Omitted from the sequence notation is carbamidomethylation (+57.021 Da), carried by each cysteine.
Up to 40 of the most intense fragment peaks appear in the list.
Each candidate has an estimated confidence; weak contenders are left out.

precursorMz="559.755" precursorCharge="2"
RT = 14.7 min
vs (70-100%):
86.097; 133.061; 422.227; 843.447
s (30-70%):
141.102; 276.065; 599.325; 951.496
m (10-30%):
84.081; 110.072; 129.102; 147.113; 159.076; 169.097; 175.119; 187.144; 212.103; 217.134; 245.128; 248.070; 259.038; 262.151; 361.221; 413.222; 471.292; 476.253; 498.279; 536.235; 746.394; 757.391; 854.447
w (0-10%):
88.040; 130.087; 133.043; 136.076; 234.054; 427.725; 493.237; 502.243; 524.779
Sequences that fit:
  DCPFTHVSR: 99%
Formula: C47H71N15O15S; Share of listed intensity explained: 46%; Order not fixed by the main ion series: none
Ion assignments: 175.119 [y1] | 262.151 [y2] | 361.221 [y3] | 498.279 [y4] | 599.325 [y5] | 746.394 [y6] | 843.447 [y7] | 422.227 [y7^2+] | 502.243 [y8^2+] | 276.065 [b2] | 413.222 [y7-H2O^2+] | 493.237 [y8-H2O^2+] | 88.040 [a1] | 248.070 [a2] | 217.134 [int. PF-CO] | 245.128 [int. PF] | 110.072 [imm H] | 133.043 [imm C(cam)]

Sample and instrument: The sample comes from Homo sapiens. The sample: run type: fraction series; strain: Hep3B; material: cells; health: hepatocellular carcinoma; method: Q Exactive, data-dependent LC-MS/MS; fraction: fraction 24. Fragmentation by HCD.